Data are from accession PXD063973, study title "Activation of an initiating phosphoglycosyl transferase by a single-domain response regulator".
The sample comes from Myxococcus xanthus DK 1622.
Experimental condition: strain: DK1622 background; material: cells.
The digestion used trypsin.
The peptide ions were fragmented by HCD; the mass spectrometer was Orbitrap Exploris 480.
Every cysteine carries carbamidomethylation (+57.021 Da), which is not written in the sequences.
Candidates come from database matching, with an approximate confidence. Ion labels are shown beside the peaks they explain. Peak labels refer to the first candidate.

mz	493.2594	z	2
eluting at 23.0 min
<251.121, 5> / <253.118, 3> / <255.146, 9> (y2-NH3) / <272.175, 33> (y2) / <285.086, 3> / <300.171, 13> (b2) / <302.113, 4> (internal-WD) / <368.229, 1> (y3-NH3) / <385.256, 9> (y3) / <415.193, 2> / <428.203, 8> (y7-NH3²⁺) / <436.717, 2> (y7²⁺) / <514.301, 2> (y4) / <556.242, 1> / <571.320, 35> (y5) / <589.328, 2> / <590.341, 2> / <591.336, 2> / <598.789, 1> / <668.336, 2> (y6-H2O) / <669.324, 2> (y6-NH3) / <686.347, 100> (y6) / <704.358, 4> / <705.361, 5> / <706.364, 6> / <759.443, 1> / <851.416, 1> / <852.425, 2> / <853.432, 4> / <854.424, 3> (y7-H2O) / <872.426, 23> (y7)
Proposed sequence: LWDGELPR, probability 99%
Chemical formula: C45H68N12O13; Precursor mass error: +1.4 ppm; Matched intensity: 84%; From protein: Long-chain-fatty-acid CoA ligase (MXAN_1528, Q1DC43); Species: Myxococcus xanthus; Residues the ladder does not order: P7-R8